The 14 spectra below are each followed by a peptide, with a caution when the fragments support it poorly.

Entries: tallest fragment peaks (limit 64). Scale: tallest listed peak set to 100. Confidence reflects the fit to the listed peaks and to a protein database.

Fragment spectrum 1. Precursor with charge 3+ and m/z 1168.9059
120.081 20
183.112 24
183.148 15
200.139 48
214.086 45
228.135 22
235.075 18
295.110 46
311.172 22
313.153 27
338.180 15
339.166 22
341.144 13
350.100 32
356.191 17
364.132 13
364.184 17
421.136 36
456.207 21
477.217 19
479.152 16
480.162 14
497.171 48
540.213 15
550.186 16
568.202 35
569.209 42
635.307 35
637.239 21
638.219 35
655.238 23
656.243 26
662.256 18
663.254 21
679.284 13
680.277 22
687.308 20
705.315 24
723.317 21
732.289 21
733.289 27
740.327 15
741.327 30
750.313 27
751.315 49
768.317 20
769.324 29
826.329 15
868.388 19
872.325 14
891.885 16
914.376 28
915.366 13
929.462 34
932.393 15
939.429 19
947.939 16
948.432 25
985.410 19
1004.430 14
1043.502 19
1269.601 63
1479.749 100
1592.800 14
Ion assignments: 929.46: y8, 1043.50: y9 +N, 1269.60: y11 +PE, 635.31: y11^2+, 1479.75: y13 +PL, 1592.80: y14 +I, 228.14: b2 +QV, 356.19: b4 +GA, 364.18: y6-18^2+, 338.18: b4-18, 339.17: b4-17, 891.89: b17-17^2+, 947.94: b18-18^2+, 948.43: b18-17^2+, 200.14: a2, 341.14: int PEN
Interpretation: QVGAQN(+0.98)GSDTEM(+15.99)NISHILIPLPENPSQQQVDK [about even, 45%]; QVGAQNGSDTEM(+15.99)N(+0.98)ISHILIPLPENPSQQQVDK [less likely, 5%]; QVGAQNGSDTEM(+15.99)NISHILIPLPENPSQQQVDK isolated at M+1 [less likely, 5%]
Deamidation and a 13C precursor both add about 1 Da.

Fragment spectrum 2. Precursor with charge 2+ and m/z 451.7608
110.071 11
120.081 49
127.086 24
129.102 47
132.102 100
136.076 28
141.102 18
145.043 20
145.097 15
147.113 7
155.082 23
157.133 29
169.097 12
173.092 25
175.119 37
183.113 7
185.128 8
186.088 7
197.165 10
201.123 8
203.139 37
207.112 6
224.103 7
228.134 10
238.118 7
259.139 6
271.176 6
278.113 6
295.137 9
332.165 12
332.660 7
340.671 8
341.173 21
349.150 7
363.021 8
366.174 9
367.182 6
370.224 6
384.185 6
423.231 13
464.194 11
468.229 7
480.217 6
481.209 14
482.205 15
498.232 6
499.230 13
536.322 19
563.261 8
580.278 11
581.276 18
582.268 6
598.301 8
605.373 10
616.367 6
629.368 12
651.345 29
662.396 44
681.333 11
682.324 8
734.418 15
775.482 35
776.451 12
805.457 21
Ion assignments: 175.12: y1 +R, 605.37: y5, 734.42: y6 +E, 805.46: y7 +A, 169.10: b2 +PA, 271.18: y2-17, 141.10: a2, 120.08: Imm-F
Interpretation: PAEFVALR [about even, 40%]; PAFDALLR [less likely, 30%]
Another sequence also explains some of the peaks.

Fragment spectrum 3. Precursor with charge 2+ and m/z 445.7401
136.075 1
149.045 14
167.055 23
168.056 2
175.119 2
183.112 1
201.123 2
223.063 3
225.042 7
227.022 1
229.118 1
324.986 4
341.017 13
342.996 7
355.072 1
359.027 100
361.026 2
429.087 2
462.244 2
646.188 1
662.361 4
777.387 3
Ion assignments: 175.12: y1 +R, 462.24: y3 +TW, 662.36: y5 +SI, 777.39: y6 +D, 229.12: b2 +LD, 201.12: a2
Interpretation: LDSITWR [more likely than not, 80%]

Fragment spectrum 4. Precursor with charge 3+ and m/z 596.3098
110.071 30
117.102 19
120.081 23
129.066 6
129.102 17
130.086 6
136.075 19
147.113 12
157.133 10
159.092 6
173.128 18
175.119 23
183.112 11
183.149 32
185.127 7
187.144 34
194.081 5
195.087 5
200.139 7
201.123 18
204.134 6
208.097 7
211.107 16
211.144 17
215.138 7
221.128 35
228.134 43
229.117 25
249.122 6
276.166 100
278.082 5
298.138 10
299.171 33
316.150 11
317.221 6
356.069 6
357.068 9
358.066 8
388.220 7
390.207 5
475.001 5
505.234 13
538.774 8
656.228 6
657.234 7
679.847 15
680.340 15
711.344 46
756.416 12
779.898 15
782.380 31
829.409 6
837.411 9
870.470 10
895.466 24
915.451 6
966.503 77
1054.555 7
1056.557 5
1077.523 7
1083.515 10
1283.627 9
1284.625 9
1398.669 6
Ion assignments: 175.12: y1 +R, 276.17: y2 +T, 390.21: y3 +N, 505.23: y4 +N(+0.98), 915.45: y8, 679.85: y11^2+ +TWR, 779.90: y13^2+ +SI, 837.41: y14^2+ +D, 229.12: b2 +LD, 316.15: b3 +S, 211.11: b2-18, 298.14: b3-18, 201.12: a2, 159.09: Imm-W
Interpretation: LDSITWRPVVDN(+0.98)NTR [about even, 60%]; LDSITWRPVVDNN(+0.98)TR [about even, 40%]
The site of the modification is ambiguous.

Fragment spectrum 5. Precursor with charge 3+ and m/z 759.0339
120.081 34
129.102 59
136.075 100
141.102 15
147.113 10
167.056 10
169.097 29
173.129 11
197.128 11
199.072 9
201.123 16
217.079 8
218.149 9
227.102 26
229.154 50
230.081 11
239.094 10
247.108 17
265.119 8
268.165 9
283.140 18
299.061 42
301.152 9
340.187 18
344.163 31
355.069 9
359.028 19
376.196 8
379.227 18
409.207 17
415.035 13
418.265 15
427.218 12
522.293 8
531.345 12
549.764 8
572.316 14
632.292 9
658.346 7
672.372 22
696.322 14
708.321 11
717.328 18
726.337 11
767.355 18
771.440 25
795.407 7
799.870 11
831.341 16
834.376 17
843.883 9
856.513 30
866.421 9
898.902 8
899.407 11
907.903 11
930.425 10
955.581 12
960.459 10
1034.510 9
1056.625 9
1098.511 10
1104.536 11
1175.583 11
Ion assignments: 147.11: y1 +K, 930.43: y8, 1098.51: y10 +PA, 549.76: y10^2+, 197.13: b2 +VP, 672.37: b6, 771.44: b7 +V, 1104.54: b10 +MSD, 1175.58: b11 +A, 129.10: y1-18, 696.32: y6-64, 767.36: y7-64, 866.42: y8-64, 1034.51: y10-64, 268.17: int PAV, 136.08: Imm-Y
Interpretation: VPYIAQVMSDAPAVASTDYM(+15.99)K isolated at M+2 [highly likely, 85%]
Intensity explained: 31%

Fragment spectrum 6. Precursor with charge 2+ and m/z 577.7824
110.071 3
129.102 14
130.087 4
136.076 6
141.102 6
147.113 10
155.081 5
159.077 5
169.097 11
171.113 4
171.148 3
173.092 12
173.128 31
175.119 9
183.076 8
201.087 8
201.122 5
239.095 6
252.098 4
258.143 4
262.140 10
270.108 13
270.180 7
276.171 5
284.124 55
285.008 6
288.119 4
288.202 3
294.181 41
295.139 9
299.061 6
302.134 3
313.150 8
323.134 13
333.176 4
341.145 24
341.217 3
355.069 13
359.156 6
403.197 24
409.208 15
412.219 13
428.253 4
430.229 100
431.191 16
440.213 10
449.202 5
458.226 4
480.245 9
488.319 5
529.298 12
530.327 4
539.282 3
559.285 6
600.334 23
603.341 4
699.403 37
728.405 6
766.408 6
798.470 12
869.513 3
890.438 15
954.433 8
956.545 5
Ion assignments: 175.12: y1 +R, 288.20: y2 +I, 530.33: y4 +EL, 954.43: y7 +NM(+15.99)M(+31.99), 201.12: b2 +TV, 890.44: y7-64, 173.13: a2
Interpretation: TVNM(+15.99)M(+31.99)ELIR [less likely, 35%]

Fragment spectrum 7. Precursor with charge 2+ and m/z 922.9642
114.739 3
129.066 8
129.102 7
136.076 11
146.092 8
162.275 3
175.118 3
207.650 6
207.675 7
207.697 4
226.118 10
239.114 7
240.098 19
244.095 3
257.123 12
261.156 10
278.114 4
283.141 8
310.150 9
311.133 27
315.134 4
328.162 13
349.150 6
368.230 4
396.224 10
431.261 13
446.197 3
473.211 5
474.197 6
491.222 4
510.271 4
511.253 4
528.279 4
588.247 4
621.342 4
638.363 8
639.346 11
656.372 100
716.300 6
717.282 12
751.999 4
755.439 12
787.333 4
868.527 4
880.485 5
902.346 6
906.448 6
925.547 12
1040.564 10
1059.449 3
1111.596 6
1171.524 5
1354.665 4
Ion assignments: 261.16: y2 +NK, 431.26: y4 +GL, 656.37: y6 +PQ, 755.44: y7 +V, 868.53: y8 +I, 925.55: y9 +G, 1040.56: y10 +N(+0.98), 1111.60: y11 +A, 257.12: b2 +QQ, 328.16: b3 +A, 491.22: b4 +Y, 129.10: y1-18, 639.35: y6-17, 239.11: b2-18, 240.10: b2-17, 310.15: b3-18, 311.13: b3-17, 473.21: b4-18, 474.20: b4-17, 588.25: b5-17, 716.30: b6-18, 717.28: b6-17, 787.33: b7-18, 902.35: b8-18, 1171.52: b11-18, 226.12: int PQ, 278.11: int YN, 283.14: int PQG, 349.15: int AYN, 396.22: int PQGL, 136.08: Imm-Y
Interpretation: QQAYNEAN(+0.98)GIVPQGLNK [highly likely, 90%]
Precursor mass error: +4.0 ppm; Intensity explained: 78%

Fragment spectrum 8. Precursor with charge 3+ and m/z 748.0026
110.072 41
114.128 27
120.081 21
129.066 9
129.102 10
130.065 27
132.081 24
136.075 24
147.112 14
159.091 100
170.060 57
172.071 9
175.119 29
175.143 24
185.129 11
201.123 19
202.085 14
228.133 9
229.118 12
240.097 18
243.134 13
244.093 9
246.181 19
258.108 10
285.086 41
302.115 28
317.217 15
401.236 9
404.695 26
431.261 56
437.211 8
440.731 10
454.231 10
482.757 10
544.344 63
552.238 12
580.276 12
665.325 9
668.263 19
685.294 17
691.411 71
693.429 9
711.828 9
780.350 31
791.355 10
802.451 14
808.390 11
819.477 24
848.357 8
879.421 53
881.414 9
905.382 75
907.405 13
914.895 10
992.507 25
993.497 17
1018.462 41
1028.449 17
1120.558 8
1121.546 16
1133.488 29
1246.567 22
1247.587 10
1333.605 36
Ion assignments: 175.12: y1 +R, 685.29: y4 +W(+31.99)YE, 848.36: y5 +Y, 905.38: y6 +G, 1018.46: y7 +I, 1133.49: y8 +D, 1246.57: y9 +L, 1333.61: y10 +S, 1028.45: y16^2+, 302.12: b2 +WD, 668.26: y4-17, 791.36: y12-17^2+, 110.07: Imm-H, 136.08: Imm-Y, 159.09: Imm-W
Interpretation: WDINDQHSLDIGYW(+31.99)YER [highly likely, 85%]
Precursor mass error: +4.3 ppm; Intensity explained: 34%

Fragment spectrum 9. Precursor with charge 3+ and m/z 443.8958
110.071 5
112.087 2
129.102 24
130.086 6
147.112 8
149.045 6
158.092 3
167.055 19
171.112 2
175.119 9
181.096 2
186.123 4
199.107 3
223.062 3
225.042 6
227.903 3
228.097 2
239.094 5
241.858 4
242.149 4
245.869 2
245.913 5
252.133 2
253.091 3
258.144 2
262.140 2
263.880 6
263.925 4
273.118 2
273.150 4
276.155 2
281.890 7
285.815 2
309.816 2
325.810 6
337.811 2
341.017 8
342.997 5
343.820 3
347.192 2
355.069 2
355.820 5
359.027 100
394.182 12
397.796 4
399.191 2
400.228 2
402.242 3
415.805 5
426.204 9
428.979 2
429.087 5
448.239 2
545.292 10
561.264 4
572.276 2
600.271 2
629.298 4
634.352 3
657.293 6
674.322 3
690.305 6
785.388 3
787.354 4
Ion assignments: 147.11: y1 +K, 276.16: y2 +E, 347.19: y3 +A, 448.24: y4 +T, 545.29: y5 +P, 273.15: y5^2+, 426.20: b4, 600.27: b6 +SS, 657.29: b7 +G, 785.39: b8 +K, 129.10: y1-18, 130.09: y1-17, 258.14: y2-18, 572.28: a6, 629.30: a7, 112.09: Imm-R-17
Interpretation: RPGDSSGKPTAEK [highly likely, 90%]
Precursor mass error: -2.2 ppm; Intensity explained: 23%

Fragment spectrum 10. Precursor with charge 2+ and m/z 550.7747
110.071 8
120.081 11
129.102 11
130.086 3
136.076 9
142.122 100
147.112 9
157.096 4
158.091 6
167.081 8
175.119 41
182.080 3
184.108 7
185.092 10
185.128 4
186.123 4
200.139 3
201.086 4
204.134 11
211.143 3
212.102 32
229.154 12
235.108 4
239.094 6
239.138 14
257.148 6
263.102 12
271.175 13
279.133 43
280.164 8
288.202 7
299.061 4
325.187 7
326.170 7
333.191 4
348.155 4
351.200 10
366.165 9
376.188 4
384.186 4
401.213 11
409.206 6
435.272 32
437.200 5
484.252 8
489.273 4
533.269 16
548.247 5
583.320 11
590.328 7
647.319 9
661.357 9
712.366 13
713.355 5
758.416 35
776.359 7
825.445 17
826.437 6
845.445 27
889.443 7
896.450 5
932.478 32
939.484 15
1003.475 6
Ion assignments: 175.12: y1 +R, 401.21: y3 +PE, 548.25: y4 +M(+15.99), 647.32: y5 +V, 776.36: y6 +E, 889.44: y7 +L, 1003.48: y8 +N, 212.10: b2 +PN, 325.19: b3 +L, 158.09: y1-17, 384.19: y3-17, 484.25: y4-64, 583.32: y5-64, 825.45: y7-64, 939.48: y8-64, 437.20: b4-17, 184.11: a2
Interpretation: PNLEVM(+15.99)PER [almost certain, 99%]
Precursor mass error: +1.5 ppm; Intensity explained: 26%

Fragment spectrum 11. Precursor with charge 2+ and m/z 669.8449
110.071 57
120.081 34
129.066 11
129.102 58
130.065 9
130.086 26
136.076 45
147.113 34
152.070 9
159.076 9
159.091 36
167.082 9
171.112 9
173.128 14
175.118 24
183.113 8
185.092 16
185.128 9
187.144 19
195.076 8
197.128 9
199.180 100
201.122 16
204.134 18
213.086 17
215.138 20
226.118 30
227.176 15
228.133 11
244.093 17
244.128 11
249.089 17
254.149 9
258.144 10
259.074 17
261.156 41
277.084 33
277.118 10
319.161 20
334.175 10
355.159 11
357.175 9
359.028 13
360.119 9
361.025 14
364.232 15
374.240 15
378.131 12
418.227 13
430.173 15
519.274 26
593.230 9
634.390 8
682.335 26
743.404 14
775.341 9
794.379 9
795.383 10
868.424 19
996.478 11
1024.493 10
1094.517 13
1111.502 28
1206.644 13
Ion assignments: 147.11: y1 +K, 204.13: y2 +G, 319.16: y3 +D, 418.23: y4 +V, 519.27: y5 +T, 682.34: y6 +Y, 868.42: y7 +W, 996.48: y9 +GA, 1111.50: y10 +N(+0.98), 227.18: b2 +LL, 129.10: y1-18, 130.09: y1-17, 199.18: a2, 244.09: int N(+0.98)GA, 357.18: int LN(+0.98)GA, 430.17: int N(+0.98)GAW, 136.08: Imm-Y, 159.09: Imm-W
Interpretation: LLN(+0.98)GAWYTVDGK isolated at M+1 [highly likely, 90%]
Intensity explained: 43%

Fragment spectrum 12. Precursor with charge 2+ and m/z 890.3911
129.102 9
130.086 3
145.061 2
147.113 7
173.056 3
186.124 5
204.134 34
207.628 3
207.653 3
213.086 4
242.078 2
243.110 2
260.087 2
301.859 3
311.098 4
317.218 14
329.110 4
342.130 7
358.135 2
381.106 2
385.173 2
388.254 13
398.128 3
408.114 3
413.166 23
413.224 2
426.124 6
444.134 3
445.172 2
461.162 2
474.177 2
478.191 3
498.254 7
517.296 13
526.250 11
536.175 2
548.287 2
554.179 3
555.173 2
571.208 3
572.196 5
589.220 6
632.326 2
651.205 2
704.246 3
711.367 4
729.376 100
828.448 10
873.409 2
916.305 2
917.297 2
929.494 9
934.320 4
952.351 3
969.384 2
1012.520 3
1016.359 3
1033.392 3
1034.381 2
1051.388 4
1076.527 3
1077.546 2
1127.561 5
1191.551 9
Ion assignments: 147.11: y1 +K, 204.13: y2 +G, 317.22: y3 +I, 388.25: y4 +A, 517.30: y5 +E, 632.33: y6 +D, 729.38: y7 +P, 828.45: y8 +V, 929.49: y9 +T, 1076.53: y10 +M(+15.99), 1191.55: y11 +D, 173.06: b2 +N(+0.98)G, 260.09: b3 +S, 461.16: b5 +SN, 589.22: b6 +Q, 704.25: b7 +D, 1051.39: b10 +M(+15.99)TV, 129.10: y1-18, 130.09: y1-17, 186.12: y2-18, 711.37: y7-18, 1127.56: y11-64, 242.08: b3-18, 329.11: b4-18, 444.13: b5-17, 571.21: b6-18, 572.20: b6-17, 934.32: b9-18, 1033.39: b10-18, 1034.38: b10-17, 145.06: a2, 213.09: int PD, 243.11: int NQ, 342.13: int PDE, 358.14: int NQD, 413.17: int PDEA, 526.25: int PDEAI
Interpretation: N(+0.98)GSSNQDM(+15.99)TVPDEAIGK [almost certain, 98%]
Precursor mass error: +2.7 ppm; Intensity explained: 82%

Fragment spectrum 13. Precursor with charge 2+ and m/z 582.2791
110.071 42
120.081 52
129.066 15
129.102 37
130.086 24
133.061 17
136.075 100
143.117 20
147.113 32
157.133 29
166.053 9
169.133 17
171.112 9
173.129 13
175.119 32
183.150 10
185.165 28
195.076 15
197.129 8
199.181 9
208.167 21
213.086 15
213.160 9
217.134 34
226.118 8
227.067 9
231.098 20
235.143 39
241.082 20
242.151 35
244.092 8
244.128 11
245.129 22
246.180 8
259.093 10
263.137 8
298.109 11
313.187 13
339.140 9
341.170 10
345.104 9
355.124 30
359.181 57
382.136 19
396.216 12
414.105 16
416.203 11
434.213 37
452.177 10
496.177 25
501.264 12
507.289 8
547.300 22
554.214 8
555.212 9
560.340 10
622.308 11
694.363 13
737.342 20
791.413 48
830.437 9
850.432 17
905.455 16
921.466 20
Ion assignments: 175.12: y1 +R, 434.21: y3 +GW(+15.99), 547.30: y4 +L, 694.36: y5 +F, 791.41: y6 +P, 396.22: y6^2+, 905.46: y7 +N, 259.09: b2 +EE, 359.18: y2-18, 416.20: y3-18, 241.08: b2-18, 355.12: b3-18, 452.18: b4-18, 231.10: a2, 120.08: Imm-F
Interpretation: EENPFLGW(+15.99)R [more likely than not, 75%]

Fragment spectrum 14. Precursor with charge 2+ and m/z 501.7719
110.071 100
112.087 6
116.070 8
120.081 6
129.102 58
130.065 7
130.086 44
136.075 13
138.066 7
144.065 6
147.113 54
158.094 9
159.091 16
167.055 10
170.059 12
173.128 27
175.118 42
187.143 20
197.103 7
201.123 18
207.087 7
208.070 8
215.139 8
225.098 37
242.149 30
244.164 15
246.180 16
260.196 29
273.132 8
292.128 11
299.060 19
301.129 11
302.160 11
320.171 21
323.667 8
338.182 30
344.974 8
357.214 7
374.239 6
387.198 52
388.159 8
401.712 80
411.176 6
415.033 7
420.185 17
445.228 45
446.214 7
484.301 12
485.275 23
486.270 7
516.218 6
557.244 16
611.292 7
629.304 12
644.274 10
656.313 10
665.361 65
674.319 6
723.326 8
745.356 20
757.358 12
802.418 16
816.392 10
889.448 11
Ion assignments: 147.11: y1 +K, 246.18: y2 +V, 374.24: y3 +Q, 665.36: y5 +YQ, 802.42: y6 +H, 401.71: y6^2+, 889.45: y7 +S, 445.23: y7^2+, 201.12: b2 +LS, 338.18: b3 +H, 629.30: b5 +YQ, 757.36: b6 +Q, 129.10: y1-18, 130.09: y1-17, 357.21: y3-17, 485.28: y4-17, 320.17: b3-18, 611.29: b5-18, 173.13: a2, 197.10: int SH-28, 207.09: int SH-18, 225.10: int SH, 273.13: int HY-28, 292.13: int YQ, 301.13: int HY, 388.16: int SHY, 420.19: int YQQ, 516.22: int SHYQ, 557.24: int HYQQ, 110.07: Imm-H, 136.08: Imm-Y
Interpretation: LSHYQQVK [almost certain, 99%]
Precursor mass error: -0.2 ppm; Intensity explained: 64%

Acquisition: Digestion was done with trypsin. Mass spectrometer Q Exactive, fragmentation HCD.